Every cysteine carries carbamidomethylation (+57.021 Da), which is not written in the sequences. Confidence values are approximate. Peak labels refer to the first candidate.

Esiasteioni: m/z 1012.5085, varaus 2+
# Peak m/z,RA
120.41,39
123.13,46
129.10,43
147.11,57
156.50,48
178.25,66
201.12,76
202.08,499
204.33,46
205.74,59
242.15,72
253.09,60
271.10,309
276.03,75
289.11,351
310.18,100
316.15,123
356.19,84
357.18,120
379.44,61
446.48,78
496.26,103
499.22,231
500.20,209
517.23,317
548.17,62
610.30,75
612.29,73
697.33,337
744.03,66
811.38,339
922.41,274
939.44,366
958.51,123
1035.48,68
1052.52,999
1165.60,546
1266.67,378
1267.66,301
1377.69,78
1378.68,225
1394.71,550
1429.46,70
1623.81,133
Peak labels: {"y1": 147.11, "y2": 310.18, "y3": 496.26, "y4": 610.30, "y5": 697.33, "y6": 811.38, "y7": 939.44, "y8": 1052.52, "y9": 1165.60, "y11": 1394.71, "b2": 202.08, "b3": 289.11, "b5": 517.23, "y1-H2O": 129.10, "y7-NH3": 922.41, "y8-NH3": 1035.48, "y11-NH3": 1377.69, "b3-H2O": 271.10, "b5-H2O": 499.22, "b5-NH3": 500.20, "b6-H2O": 612.29, "internal SL": 201.12, "internal LQ": 242.15, "internal SLD": 316.15, "internal LQN": 356.19, "internal DLQ": 357.18}
Peptide call: SNSLDLQTILQNSNWYK (high)
Modifications: none | Elemental formula: C89H138N24O30 | Monoisotopic mass: 2023.0011 Da | Precursor error: +0.7 ppm | Intensity explained: 77% | Cleavages seen: 13 of 16 | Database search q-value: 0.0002 | Measured neutral mass: 2023.002 Da | Residues whose order the peaks leave open: S1-N2, L4-D5, Q7-T8

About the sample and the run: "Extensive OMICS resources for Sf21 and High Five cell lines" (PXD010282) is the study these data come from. The study covers Spodoptera frugiperda and Trichoplusia ni. Sample details: strain: High Five; material: cells; extract: tryptic peptides, high pH reversed-phase prefractionated; method: MaxQuant Andromeda peak list, HCD FTMS. Protein digestion was performed with trypsin. Note that fragments of known charge are reported as if singly charged.